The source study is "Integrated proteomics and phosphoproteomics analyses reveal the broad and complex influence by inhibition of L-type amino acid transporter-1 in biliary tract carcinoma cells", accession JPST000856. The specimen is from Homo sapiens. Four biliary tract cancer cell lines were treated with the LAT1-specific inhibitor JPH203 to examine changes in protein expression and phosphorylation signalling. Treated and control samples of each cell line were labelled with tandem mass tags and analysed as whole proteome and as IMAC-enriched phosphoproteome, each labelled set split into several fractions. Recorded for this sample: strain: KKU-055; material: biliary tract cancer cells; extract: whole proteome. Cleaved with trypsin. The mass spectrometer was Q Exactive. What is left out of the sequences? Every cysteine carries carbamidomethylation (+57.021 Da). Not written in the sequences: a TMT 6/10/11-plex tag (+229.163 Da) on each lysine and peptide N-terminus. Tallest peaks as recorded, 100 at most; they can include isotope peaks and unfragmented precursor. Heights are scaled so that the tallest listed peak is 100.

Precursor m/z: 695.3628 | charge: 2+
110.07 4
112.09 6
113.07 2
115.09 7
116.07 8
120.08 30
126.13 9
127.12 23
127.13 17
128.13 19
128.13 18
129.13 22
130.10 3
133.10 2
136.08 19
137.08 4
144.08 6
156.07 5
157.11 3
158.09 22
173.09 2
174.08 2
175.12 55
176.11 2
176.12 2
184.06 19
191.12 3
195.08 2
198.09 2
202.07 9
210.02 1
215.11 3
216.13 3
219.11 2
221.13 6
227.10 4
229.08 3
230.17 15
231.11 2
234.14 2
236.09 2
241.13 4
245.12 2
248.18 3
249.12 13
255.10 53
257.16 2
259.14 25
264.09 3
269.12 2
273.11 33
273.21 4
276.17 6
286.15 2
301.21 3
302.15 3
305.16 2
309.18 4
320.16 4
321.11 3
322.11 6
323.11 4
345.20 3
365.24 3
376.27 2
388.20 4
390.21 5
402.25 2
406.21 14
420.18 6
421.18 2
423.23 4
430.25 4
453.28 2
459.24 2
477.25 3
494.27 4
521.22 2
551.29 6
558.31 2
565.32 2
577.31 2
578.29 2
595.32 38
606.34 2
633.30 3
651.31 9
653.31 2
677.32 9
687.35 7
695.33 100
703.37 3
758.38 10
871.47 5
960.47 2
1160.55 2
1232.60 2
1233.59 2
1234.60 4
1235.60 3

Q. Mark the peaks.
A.
175.12 y1 +R
390.21 y3 +SQ
703.37 y6 +ALE
960.47 y8 +QE
301.21 b1 +A
430.25 b2 +E
558.31 b3 +Q
687.35 b4 +E
758.38 b5 +A
871.47 b6 +L
157.11 y1-H2O
158.09 y1-NH3
286.15 y2-NH3
273.21 a1
402.25 a2
112.09 R-NH3 immonium
230.17 cleaved tag
126.13 tag reporter
127.12 tag reporter
127.13 tag reporter
128.13 tag reporter
128.13 tag reporter
129.13 tag reporter
176.12 y1 isotope

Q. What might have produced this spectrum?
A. AEQEALESQR
Posterior probability: 99%

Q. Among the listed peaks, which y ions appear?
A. y1, y3, y6 and y8.

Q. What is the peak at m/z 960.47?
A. The peak at m/z 960.47 is assigned to y8, which represents the last 8 residues (QEALESQR), charge 1+.